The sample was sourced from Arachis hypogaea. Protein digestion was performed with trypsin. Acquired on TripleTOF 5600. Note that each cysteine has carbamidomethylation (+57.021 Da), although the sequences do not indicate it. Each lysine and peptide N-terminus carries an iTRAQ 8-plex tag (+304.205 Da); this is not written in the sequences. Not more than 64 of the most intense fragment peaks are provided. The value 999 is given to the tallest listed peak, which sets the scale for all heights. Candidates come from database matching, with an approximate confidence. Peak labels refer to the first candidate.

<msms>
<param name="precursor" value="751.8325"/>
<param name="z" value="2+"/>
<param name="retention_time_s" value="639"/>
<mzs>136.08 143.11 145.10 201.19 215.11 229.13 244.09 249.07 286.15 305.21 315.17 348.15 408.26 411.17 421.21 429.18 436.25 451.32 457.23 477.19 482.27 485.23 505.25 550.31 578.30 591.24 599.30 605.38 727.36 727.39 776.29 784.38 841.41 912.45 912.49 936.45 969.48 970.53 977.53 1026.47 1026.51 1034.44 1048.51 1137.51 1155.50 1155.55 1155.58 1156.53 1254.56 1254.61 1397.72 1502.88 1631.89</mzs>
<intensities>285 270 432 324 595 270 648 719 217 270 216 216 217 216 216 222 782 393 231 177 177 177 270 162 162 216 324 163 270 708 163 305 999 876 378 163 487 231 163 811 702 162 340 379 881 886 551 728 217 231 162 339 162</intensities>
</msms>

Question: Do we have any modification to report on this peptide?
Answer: The answer is no.

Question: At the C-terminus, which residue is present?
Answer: Aspartate (D).

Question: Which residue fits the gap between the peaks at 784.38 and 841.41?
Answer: Here the gap is 57.03, a match for glycine (G) with its residue mass of 57.02.

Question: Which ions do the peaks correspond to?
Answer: 136.08 [immonium Y], 244.09 [internal GGE], 249.07 [y2], 408.26 [a1], 436.25 [b1], 477.19 [y4], 776.29 [y9], 784.38 [b4], 841.41 [b5], 912.45 [b6], 969.48 [b7], 1026.51 [b8], 1137.51 [b9-H2O], 1155.55 [b9], 1254.61 [b10]

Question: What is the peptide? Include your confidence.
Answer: MYQGGAGGEVDD, probability 99%

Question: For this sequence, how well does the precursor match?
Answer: The calculated m/z is 751.8404, so the error is -10.5 ppm.

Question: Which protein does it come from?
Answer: Heat shock cognate 70 kDa protein (Ahy_A04g017187, A0A445DA98), residues 575 to 586.